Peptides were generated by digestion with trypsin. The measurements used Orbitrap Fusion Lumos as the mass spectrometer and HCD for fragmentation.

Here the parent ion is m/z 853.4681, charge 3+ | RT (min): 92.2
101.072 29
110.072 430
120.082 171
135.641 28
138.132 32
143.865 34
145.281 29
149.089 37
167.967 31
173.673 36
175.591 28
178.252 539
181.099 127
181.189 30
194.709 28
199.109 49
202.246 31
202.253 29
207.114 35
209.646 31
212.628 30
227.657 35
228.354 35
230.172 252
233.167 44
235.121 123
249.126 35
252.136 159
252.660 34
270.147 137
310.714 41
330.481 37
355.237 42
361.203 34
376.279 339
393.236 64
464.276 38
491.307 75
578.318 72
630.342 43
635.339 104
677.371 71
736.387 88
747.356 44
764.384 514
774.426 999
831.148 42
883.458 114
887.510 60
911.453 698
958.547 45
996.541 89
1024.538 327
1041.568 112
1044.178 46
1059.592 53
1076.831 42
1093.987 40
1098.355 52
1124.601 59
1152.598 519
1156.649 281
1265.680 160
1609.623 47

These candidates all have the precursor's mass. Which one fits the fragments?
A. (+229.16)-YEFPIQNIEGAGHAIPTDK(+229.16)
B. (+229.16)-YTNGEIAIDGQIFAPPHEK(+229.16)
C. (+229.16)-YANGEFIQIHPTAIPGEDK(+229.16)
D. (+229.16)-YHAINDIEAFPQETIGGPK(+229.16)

Chosen: C ((+229.16)-YANGEFIQIHPTAIPGEDK(+229.16)). The number of matched b and y ions is 3 for A, 2 for B, 17 for C and 2 for D.

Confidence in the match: 99%
Identified fragments:
- 376.279: y1
- 491.307: y2
- 677.371: y4
- 774.426: y5
- 887.510: y6
- 958.547: y7
- 1059.592: y8
- 1156.649: y9
- 393.236: b1
- 464.276: b2
- 578.318: b3
- 635.339: b4
- 764.384: b5
- 911.453: b6
- 1024.538: b7
- 1152.598: b8
- 1265.680: b9
- 747.356: b5-NH3
- 736.387: a5
- 883.458: a6
- 996.541: a7
- 1124.601: a8
- 181.099: int(PT-H2O)
- 199.109: int(PT)
- 235.121: int(HP)
- 252.136: int(PTA-H2O)
- 270.147: int(PTA)
- 355.237: int(IQI)
- 101.072: imm. Q
- 110.072: imm. H
- 120.082: imm. F
- 230.172: intact tag